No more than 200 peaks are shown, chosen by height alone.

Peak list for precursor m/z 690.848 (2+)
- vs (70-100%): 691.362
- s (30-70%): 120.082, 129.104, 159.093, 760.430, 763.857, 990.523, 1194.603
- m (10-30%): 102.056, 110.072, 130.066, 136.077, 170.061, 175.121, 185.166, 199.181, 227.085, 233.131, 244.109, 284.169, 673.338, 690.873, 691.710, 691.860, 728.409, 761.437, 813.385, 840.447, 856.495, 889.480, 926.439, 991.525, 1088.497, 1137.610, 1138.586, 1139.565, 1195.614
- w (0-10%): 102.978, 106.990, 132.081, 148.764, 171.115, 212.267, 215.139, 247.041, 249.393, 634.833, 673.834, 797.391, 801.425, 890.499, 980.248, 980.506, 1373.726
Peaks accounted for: 175.121 y1 +R | 760.430 y6 | 889.480 y7 +E | 990.523 y8 +T | 1137.610 y9 +F | 1194.603 y10 +G | 244.109 b2 +WG | 102.056 imm E | 120.082 imm F | 159.093 imm W | 761.437 y6 M+1 | 991.525 y8 M+1 | 1195.614 y10 M+1
Top hit: WGFTETEELLR - 99%
Modifications: none
Molecular formula: C63H93N15O20
Bonds covered: 6 of 10
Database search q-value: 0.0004
Protein: 16S rRNA (cytosine(967)-C(5))-methyltransferase (DEACI_0832, A0A8S0W9P4)
Protein's organism: Acididesulfobacillus acetoxydans
Precursor neutral mass: 1379.681 Da
Order not shown by the fragments: T6-L10

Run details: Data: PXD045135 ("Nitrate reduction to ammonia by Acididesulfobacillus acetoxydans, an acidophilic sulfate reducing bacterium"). Organism(s): Acididesulfobacillus acetoxydans. The sample: strain: DSM 29876; material: cells; medium: anoxic basal medium with glycerol and yeast extract; time: mid-exponential phase; treatment: nitrate as electron acceptor (20 mM nitrate). Enzyme: trypsin. The instrument in this experiment was Orbitrap Exploris 480; ions were fragmented by HCD.